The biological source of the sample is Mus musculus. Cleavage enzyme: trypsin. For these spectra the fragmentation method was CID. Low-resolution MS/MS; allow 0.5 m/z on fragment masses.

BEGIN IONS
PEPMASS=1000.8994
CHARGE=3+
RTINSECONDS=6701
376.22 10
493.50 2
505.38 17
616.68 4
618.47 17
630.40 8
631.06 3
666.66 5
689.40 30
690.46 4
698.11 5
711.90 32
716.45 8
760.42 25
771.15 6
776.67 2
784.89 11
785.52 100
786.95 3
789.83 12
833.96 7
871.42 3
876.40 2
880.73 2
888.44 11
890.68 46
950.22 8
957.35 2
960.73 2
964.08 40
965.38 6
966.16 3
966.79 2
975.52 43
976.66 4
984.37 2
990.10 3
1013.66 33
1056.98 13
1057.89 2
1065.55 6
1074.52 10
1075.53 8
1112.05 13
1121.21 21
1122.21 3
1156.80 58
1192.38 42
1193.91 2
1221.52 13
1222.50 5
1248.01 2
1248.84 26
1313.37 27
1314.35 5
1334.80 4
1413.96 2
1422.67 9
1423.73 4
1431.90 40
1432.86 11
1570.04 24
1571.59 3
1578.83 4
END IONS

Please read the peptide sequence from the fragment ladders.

Precursor m/z 1000.8994, charge 3+, neutral mass 2999.676 Da.

y ions read from the C-terminal end; the starting point is water plus a proton (19.018):
y1 376.22: +357.20 = K(+229.16)
y2 505.38: +129.16 = E
y3 618.47: +113.09 = L/I
y4 689.40: +70.93 = A
y5 760.42: +71.02 = A
y6 888.44: +128.02 = Q
y7 975.52: +87.08 = S
y8 1074.52: +99.00 = V
y9 1221.52: +147.00 = F
y10 1334.80: +113.28 = L/I
y11 1431.90: +97.10 = P
y12 1578.83: +146.93 = F
Subtracting the last y ion from MH+: 1421.85 = an open gap

b ions, from the N-terminus, starting at a proton (1.007):
b? 1422.67: +1421.66 = an open gap
b? 1570.04: +147.37 = F

That gives [gap 1421.66]FPLFVSQAALEK[+229.1629]; these steps do not settle the rest. Read L as L or I.

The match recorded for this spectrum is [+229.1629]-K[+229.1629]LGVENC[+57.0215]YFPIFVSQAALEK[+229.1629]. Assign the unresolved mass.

1421.66 Da is [+229.1629]-K[+229.1629]LGVENC[+57.0215]Y, whose residues add up to 1421.774.
The whole peptide comes to 2999.676 Da, against 2999.676 measured.

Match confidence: confident
Assignments: 376.22 = y1; 505.38 = y2; 618.47 = y3; 689.40 = y4; 760.42 = y5; 888.44 = y6; 975.52 = y7; 1074.52 = y8; 1221.52 = y9; 1334.80 = y10; 1431.90 = y11; 716.45 = y11++; 1578.83 = y12; 789.83 = y12++; 493.50 = b5++; 630.40 = b7++; 1422.67 = b8; 711.90 = b8++; 1570.04 = b9; 785.52 = b9++; 833.96 = b10++; 890.68 = b11++; 964.08 = b12++; 1013.66 = b13++; 1056.98 = b14++; 1121.21 = b15++; 1156.80 = b16++; 1192.38 = b17++; 1248.84 = b18++; 1313.37 = b19++; 1112.05 = b15-H2O++; 690.46 = y4 isotope; 976.66 = y7 isotope; 1075.53 = y8 isotope; 1222.50 = y9 isotope; 1423.73 = b8 isotope; 1432.86 = y11 isotope